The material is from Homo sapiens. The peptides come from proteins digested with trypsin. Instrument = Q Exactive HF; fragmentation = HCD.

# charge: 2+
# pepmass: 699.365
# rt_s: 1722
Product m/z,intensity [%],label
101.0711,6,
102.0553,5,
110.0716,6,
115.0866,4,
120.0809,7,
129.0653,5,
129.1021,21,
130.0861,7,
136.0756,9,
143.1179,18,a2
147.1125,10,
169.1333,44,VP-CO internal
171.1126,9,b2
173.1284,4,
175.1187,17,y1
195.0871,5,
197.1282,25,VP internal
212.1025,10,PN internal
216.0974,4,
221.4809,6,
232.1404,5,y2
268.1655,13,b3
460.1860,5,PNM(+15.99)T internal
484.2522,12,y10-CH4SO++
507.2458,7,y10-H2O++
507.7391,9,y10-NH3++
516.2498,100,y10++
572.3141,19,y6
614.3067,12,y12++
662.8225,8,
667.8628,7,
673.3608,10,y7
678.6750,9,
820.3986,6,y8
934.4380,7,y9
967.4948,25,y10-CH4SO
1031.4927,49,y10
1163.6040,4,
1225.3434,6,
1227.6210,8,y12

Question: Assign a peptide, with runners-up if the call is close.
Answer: AVPVPNM(+15.99)TPSGVGR
Estimated confidence: 99%

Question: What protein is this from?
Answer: Pyridoxal-dependent decarboxylase domain-containing protein 1 (PDXDC1, Q6P996), residues 407 to 420.

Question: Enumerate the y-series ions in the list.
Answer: y1, y2, y6, y7, y8, y9, y10 and y12.

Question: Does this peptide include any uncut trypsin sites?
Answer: No site was missed.

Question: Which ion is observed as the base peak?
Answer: Peak m/z 516.2498 -> y10++: the last 10 residues (PNMTPSGVGR), charge 2+.